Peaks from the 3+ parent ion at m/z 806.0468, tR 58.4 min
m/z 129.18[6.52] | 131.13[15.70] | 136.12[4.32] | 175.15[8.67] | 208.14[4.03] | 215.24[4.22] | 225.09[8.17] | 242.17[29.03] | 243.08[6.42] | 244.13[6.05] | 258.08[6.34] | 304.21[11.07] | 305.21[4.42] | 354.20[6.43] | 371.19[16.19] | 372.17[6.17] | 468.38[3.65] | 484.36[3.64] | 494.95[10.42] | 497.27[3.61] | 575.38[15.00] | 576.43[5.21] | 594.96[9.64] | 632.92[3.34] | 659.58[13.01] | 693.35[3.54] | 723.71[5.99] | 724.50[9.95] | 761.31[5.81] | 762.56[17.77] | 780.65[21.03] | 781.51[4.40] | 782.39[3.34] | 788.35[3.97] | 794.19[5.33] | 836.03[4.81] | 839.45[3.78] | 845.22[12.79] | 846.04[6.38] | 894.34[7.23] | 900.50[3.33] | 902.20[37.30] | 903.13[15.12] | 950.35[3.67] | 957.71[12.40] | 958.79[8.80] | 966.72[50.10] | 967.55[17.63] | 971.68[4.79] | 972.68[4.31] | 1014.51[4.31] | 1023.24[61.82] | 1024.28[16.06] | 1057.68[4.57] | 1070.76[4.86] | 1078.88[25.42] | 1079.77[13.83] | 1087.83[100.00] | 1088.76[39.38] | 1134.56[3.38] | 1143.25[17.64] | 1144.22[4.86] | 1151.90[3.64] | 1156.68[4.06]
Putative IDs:
1) LQELENELEEAEARADAAEER with an M+1 precursor (prob. 0.90)
Chemical formula: C98H159N29O42 | Monoisotopic mass: 2414.1197 Da | Share of listed intensity explained: 57% | Bonds covered: 14 of 20 | Observed mass: 2415.119 Da (M+1 peak) | Stretches of unproven order: L8-E9, A11-E12, A13-R14, A15-D16, A17-E19
Marked peaks:
1087.83: y19²⁺
1023.24: y18²⁺
966.72: y17²⁺
902.20: y16²⁺
242.17: b2
780.65: y14²⁺
371.19: b3
575.38: y5
659.58: y12²⁺
845.22: y15²⁺
957.71: y17-H2O²⁺
304.21: y2
494.95: y9²⁺
594.96: y11²⁺
175.15: y1
225.09: b2-NH3
354.20: b3-NH3
761.31: y7
576.43: y5 isotope
839.45: b7-NH3
1151.90: y20²⁺
484.36: b4
900.50: y8-NH3

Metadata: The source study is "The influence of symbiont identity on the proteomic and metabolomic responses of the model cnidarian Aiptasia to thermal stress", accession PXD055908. The sample material stems from Exaiptasia diaphana. Recorded for this sample: material: host tissue fraction (symbionts removed). The digesting enzyme was trypsin. Acquisition: HCD on Orbitrap Fusion Lumos. MS2 resolution: low (0.5 m/z tolerance).